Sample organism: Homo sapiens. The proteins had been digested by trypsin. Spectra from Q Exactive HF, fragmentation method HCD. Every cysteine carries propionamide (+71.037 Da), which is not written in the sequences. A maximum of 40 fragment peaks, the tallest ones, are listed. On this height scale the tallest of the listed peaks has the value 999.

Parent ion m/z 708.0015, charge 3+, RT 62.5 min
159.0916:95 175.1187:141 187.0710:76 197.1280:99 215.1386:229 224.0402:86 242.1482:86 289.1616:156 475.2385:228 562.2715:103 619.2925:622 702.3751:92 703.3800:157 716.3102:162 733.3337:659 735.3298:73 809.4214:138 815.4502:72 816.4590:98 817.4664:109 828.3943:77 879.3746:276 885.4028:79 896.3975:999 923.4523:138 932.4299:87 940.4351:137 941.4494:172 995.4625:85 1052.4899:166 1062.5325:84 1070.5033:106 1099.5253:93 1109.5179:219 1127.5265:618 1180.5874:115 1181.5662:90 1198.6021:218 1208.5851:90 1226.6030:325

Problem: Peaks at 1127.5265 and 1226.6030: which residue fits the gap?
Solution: They sit 99.0765 apart, and that matches valine (V) (residue mass 99.0684).

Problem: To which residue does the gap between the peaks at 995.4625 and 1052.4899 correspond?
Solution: For a gap of 57.0274, the match is glycine (G), with residue mass 57.0215.

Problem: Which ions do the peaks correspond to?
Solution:
175.1187: y1
289.1616: y3
475.2385: y4
562.2715: y5
619.2925: y6
733.3337: y7
896.3975: y8
995.4625: y9
1052.4899: y10
940.4351: y17++
1070.5033: b9
1127.5265: b10
1226.6030: b11
716.3102: y7-NH3
879.3746: y8-NH3
809.4214: b7-H2O
923.4523: b8-H2O
1109.5179: b10-H2O
1208.5851: b11-H2O
215.1386: a2
1198.6021: a11
187.0710: int. EG
159.0916: imm. W

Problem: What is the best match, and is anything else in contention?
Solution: {"ELGLREENEGVYNGSWGGR": "99%"}

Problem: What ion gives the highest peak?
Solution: It is y8 at m/z 896.3975: the last 8 residues (YNGSWGGR), charge 1+.